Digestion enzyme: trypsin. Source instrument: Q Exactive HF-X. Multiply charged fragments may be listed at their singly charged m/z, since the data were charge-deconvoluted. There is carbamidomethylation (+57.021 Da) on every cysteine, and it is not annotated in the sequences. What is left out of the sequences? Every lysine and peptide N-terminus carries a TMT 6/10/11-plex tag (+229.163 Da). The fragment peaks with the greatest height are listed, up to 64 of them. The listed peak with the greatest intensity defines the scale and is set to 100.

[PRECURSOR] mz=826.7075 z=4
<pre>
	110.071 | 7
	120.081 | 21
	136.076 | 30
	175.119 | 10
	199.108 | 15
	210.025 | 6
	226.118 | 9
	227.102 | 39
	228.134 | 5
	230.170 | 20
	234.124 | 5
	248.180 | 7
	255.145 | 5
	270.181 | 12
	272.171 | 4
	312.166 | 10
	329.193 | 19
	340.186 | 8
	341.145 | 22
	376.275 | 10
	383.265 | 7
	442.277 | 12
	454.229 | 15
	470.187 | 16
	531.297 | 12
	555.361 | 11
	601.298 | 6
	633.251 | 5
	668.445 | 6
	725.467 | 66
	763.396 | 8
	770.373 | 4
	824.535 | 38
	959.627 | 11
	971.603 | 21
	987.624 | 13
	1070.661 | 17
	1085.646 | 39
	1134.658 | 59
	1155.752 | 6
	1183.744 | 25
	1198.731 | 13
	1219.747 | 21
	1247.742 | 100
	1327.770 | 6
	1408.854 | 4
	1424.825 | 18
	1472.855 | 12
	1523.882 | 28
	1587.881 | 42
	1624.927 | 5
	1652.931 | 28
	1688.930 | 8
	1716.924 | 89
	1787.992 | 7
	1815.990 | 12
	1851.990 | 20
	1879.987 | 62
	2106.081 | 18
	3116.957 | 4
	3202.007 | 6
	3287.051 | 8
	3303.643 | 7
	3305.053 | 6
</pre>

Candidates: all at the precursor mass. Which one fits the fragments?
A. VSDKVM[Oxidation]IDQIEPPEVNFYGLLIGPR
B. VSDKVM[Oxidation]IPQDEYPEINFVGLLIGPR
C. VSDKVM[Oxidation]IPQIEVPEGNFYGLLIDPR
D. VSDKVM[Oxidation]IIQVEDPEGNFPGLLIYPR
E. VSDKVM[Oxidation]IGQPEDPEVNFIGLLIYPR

(B)

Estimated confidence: 0.99
Peaks accounted for: imm. F 120.081, imm. Y 136.076, y(1) 175.119, internal PE-CO 199.108, internal PQ 226.118, internal PE 227.102, internal IN 228.134, intact tag 230.170, y(2)-NH3 255.145, internal VGL 270.181, y(2) 272.171, y(3)-NH3 312.166, y(3) 329.193, internal PEI 340.186, internal PQD 341.145, internal VGLL 383.265, y(4) 442.277, internal IPQD 454.229, internal PQDE 470.187, b(3) 531.297, y(5) 555.361, internal PEINF 601.298, internal PQDEY 633.251, y(6) 668.445, y(7) 725.467, y(8) 824.535, a(5) 959.627, y(9) 971.603, b(5) 987.624, b(6)-CH4SO 1070.661, y(10) 1085.646, b(6) 1134.658, b(7)-CH4SO 1183.744, y(11) 1198.731, a(7) 1219.747, b(7) 1247.742, y(12) 1327.770, b(9)-CH4SO 1408.854, y(13) 1424.825, b(9) 1472.855, b(10)-CH4SO 1523.882, b(10) 1587.881, b(11)-CH4SO 1652.931, a(11) 1688.930, b(11) 1716.924, b(12)-CH4SO 1815.990, a(12) 1851.990, b(12) 1879.987, b(14) 2106.081